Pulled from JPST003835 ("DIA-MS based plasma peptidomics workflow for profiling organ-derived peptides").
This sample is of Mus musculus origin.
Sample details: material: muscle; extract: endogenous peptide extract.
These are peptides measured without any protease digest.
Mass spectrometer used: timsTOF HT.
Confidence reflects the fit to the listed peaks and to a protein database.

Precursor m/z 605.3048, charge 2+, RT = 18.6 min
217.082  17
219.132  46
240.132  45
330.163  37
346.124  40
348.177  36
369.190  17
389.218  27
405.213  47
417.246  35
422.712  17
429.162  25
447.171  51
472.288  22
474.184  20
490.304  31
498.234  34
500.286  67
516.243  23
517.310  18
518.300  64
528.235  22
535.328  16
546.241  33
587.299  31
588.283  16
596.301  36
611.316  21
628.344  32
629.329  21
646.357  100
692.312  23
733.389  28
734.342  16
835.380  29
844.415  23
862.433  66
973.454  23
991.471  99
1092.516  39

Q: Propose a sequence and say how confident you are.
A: EKFLQSEETV
Match probability: 99%

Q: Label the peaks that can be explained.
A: y2 = 219.132 | y3 = 348.177 | y6 = 692.312 | b3 = 405.213 | b4 = 518.300 | b5 = 646.357 | b6 = 733.389 | b7 = 862.433 | b8 = 991.471 | b9 = 1092.516 | y3-H2O = 330.163 | y5-H2O = 546.241 | b2-H2O = 240.132 | b4-H2O = 500.286 | b5-H2O = 628.344 | b5-NH3 = 629.329 | b7-H2O = 844.415 | b7-H2O^2 = 422.712 | b8-H2O = 973.454 | a4 = 490.304 | p-H2O^2 = 596.301 | internal SE = 217.082 | internal SEE = 346.124 | internal FLQ = 389.218 | internal SEET = 447.171 | internal QSEE = 474.184 | internal KFLQ = 517.310

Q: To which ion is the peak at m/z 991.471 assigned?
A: It is b8 at m/z 991.471: the first 8 residues (EKFLQSEE), charge 1+.